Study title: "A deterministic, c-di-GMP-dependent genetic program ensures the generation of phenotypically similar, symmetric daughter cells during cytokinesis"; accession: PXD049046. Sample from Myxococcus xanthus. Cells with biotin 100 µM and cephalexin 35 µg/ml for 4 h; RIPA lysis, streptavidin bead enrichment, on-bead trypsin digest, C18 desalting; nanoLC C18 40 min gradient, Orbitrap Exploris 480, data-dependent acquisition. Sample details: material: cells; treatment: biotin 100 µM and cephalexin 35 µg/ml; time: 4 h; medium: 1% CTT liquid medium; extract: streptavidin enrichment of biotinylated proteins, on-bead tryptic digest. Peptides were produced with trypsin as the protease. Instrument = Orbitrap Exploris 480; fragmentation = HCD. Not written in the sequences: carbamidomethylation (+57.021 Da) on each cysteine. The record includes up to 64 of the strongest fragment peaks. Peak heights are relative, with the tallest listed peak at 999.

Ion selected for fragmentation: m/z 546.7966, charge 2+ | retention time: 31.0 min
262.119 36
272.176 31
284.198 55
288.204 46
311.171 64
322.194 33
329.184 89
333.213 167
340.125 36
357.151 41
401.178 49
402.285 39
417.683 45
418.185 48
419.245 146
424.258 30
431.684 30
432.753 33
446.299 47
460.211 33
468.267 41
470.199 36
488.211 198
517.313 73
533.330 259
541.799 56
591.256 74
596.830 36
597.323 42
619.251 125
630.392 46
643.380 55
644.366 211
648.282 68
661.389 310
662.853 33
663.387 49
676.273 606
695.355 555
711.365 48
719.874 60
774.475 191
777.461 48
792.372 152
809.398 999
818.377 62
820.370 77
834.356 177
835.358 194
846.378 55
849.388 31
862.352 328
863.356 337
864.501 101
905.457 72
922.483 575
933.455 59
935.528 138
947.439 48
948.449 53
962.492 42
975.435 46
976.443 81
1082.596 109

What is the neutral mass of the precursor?
Mass (neutral) 1091.579 Da, computed as (m/z − 1.00728) × 2.

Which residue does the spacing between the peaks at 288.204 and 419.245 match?
The residue mass of methionine (M) is 131.040, which matches the gap of 131.041.

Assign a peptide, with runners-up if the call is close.
#1 GIINFEMLR (confidence 0.99)

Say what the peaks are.
ion	m/z
b3	284.198
y2	288.204
y3	419.245
y5	695.355
y6-NH3	792.372
y6	809.398
y7-NH3	905.457
y7	922.483
Another precursor seems to contribute: RDESMGWLQSIVSK [z=3] - y3 333.213, b3 401.178, y4 446.299, b4 488.211, y5 533.330, b5 619.251, y6 661.389, b6 676.273, y7 774.475, b7 862.352, b8 975.435